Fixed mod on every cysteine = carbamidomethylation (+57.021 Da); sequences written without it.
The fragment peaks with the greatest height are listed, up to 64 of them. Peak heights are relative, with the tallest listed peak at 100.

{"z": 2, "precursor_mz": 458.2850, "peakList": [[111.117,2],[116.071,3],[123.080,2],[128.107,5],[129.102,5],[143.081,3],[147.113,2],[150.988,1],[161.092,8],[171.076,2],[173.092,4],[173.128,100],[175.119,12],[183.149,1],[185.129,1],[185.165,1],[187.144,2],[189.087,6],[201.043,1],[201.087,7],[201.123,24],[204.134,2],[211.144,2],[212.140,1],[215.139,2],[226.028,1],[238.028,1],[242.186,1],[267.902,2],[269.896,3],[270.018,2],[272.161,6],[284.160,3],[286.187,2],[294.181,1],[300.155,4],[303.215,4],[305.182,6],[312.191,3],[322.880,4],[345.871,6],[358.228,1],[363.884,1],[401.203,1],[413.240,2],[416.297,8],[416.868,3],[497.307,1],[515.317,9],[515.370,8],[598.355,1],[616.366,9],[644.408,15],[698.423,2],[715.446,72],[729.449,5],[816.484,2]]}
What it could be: {"SIAEVLKR": "99%"}
Modifications: none | Molecular formula: C40H74N12O12 | Precursor mass error: +0.6 ppm | Bonds covered: 6 of 7 | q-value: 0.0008 | Organism: Synechococcus elongatus | Observed mass: 914.555 Da | Stretches of unproven order: S1-I2
Matched peaks:
int. AE-CO: 173.092
a(2): 173.128
y(1): 175.119
int. IA: 185.129
int. AE: 201.087
b(2): 201.123
int. LK: 242.186
b(3): 272.161
y(2)-NH3: 286.187
int. AEV: 300.155
y(2): 303.215
y(6)²⁺: 358.228
b(4): 401.203
int. IAEV: 413.240
y(3): 416.297
y(4): 515.370
y(5): 644.408
y(6)-NH3: 698.423
y(6): 715.446

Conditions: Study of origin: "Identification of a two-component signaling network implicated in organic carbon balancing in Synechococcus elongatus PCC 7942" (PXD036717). Organism of origin: Synechococcus elongatus PCC 7942 = FACHB-805. APEX2 proximity labeling with biotin phenol and H2O2, streptavidin enrichment, SDS-PAGE, in-gel trypsin digestion; nanoLC C18 with Easy-nLC 1000, Q Exactive, top-15 DDA with HCD. Digestion was done with trypsin. The mass spectrometer was Q Exactive. Processing: isotope clusters collapsed and converted to charge 1; other peaks left as measured.